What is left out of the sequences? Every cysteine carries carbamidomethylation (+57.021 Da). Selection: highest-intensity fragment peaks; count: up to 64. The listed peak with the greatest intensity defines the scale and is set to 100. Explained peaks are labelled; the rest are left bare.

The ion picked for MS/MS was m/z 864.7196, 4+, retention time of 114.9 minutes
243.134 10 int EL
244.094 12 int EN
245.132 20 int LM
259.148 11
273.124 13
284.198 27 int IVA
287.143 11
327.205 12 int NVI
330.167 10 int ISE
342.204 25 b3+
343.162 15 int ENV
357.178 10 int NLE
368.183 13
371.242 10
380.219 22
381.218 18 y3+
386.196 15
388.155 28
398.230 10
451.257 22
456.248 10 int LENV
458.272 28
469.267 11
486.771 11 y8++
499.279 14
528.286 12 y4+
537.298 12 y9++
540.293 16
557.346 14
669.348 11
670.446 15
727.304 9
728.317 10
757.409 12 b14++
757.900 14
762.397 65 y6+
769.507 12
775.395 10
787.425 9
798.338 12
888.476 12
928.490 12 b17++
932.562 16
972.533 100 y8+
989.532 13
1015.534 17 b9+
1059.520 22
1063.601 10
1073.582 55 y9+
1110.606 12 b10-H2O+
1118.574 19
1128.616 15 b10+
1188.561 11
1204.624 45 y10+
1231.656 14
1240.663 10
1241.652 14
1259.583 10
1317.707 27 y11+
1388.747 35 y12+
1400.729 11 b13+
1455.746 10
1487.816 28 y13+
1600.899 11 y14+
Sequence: DLISELKSELTGNLENVIVALMTPLPHFYAK (almost certain)
PTMs: none
Chemical formula: C158H255N37O47S
Theoretical neutral mass: 3454.8422 Da
Mass error: +2.1 ppm
Share of listed intensity explained: 56%
Cleavages seen: 15 of 30
Observed mass: 3454.849 Da

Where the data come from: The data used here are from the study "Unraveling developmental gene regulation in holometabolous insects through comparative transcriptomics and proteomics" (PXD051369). Species: Bombyx mori. Conditions of this sample: material: whole animal; time: pupa, day 3 post-pupation; stage: pupa. The proteins were cleaved with trypsin. Acquisition details: instrument Orbitrap Exploris 480, fragmentation HCD.